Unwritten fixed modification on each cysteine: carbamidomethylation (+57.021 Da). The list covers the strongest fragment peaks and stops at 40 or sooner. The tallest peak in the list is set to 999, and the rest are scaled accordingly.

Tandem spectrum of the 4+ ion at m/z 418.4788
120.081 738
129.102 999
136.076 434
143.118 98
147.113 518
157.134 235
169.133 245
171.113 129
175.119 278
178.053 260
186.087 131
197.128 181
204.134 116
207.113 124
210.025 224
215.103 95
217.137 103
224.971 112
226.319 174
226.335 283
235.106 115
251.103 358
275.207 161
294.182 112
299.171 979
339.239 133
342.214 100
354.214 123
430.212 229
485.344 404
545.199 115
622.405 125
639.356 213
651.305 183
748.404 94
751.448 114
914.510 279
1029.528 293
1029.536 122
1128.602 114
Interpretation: LGQMIVDYEHPLKK
Chance of being right: 99%
Modified residues: none | Calculated monoisotopic mass: 1669.8862 Da | Precursor mass error: -0.0 ppm | Share of listed intensity explained: 50% | Precursor neutral mass: 1669.886 Da | Residues whose order the peaks leave open: L1-G2, P11-L12
Explained peaks: 147.113: y1, 275.207: y2, 485.344: y4, 622.405: y5, 751.448: y6, 914.510: y7, 1029.536: y8, 1128.602: y9, 171.113: b2, 299.171: b3, 430.212: b4, 129.102: y1-H2O, 143.118: a2, 339.239: internal PLK, 545.199: internal DYEH, 136.076: Imm-Y

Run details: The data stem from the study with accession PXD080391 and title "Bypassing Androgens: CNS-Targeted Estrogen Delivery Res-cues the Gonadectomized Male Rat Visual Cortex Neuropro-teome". Sample from Rattus norvegicus. Sample conditions: strain: Brown Norway; material: visual cortex. Digested with trypsin. For these measurements the instrument was Orbitrap Exploris 480.